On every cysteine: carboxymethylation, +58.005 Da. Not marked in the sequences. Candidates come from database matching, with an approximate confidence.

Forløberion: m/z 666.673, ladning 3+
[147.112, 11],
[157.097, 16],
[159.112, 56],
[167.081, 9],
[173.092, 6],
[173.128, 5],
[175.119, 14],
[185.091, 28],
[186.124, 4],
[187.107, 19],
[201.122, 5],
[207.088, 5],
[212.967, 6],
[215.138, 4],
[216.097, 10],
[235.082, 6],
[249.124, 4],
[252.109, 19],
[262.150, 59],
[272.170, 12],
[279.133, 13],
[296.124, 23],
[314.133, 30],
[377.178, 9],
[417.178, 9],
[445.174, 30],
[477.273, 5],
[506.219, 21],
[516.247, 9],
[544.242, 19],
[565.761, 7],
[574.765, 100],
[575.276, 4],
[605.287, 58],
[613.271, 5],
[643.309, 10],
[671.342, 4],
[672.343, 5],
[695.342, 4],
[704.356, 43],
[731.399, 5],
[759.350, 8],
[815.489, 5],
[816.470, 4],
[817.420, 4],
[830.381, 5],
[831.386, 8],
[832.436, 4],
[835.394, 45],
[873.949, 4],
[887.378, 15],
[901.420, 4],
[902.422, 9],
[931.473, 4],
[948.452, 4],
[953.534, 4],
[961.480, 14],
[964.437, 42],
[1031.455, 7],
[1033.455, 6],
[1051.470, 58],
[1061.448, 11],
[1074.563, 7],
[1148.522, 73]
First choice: HNTTLGATQLTERPACVK (90%)
PTMs: only the fixed ones | Share of listed intensity explained: 7% | Bond coverage: 7 of 17 | Protein: Phosphatidylinositol 4-kinase alpha (PI4KA, F7I5H9) | Residues: 1109-1126 | Organism: Callithrix jacchus | Order not shown by the fragments: H1-N2, T3-A7, T8-Q9, T11-E12, P14-V17
Assignments:
147.11	y(1)
575.28	y(5)
731.40	y(6)
961.48	y(8)
1074.56	y(9)
873.95	y(16)(2+)
252.11	b(2)
695.34	b(7)
235.08	b(2)-NH3

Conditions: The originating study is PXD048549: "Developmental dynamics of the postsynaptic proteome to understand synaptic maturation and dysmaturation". Organisms in this study: Callithrix jacchus and Mus musculus. The proteins had been digested by trypsin. Fragment spectra were generated by HCD and measured on Q Exactive HF-X.